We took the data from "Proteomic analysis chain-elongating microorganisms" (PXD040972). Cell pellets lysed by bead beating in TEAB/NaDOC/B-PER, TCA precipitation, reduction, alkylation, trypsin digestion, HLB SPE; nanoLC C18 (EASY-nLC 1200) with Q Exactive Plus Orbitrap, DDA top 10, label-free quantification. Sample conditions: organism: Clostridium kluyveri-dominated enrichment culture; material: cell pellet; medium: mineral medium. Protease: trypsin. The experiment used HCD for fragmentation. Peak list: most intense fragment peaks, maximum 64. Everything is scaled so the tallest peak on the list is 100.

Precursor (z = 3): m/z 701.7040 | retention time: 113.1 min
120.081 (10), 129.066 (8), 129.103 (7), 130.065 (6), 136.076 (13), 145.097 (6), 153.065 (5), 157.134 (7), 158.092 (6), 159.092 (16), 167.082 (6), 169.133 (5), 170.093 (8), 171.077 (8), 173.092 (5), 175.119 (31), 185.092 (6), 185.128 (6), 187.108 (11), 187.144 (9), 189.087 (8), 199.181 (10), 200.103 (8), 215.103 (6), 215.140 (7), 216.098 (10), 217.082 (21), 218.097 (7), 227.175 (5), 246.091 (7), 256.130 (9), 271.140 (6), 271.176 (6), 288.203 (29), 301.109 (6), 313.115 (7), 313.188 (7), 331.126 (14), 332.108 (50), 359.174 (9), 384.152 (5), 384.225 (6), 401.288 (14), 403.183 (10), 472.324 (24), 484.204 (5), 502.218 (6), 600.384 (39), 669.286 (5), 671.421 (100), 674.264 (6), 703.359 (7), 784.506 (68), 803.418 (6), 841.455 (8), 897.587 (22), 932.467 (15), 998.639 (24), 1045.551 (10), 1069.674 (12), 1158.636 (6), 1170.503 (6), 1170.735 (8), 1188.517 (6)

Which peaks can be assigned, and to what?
{"y1": 175.119, "y2": 288.203, "y3": 401.288, "y4": 472.324, "y5": 600.384, "y6": 671.421, "y7": 784.506, "y8": 897.587, "y9": 998.639, "y10": 1069.674, "b2": 217.082, "b3": 332.108, "b5": 502.218, "b7": 674.264, "y1-NH3": 158.092, "y2-NH3": 271.176, "b5-H2O": 484.204, "a2": 189.087, "int. AG": 129.066, "int. TA-CO": 145.097, "int. LA-CO": 157.134, "int. TA": 173.092, "int. LA": 185.128, "int. DV-CO": 187.108, "int. TL-CO": 187.144, "int. LL-CO": 199.181, "int. AQ": 200.103, "int. DV": 215.103, "int. TL": 215.140, "int. LL": 227.175, "int. AQA": 271.140, "int. LAQ": 313.188, "int. GDGT": 331.126, "int. LAQA": 384.225}

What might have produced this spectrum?
TN(+0.98)DVAGDGTTTATLLAQAIIR
Reliability: 85%

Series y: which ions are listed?
y1, y2, y3, y4, y5, y6, y7, y8, y9 and y10.

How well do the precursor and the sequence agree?
From the calculated m/z, 701.7025, an error of +2.2 ppm follows.

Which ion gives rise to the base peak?
m/z 671.421 is identified as y6, representing the last 6 residues (AQAIIR), charge 1+.

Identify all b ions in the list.
b2, b3, b5 and b7.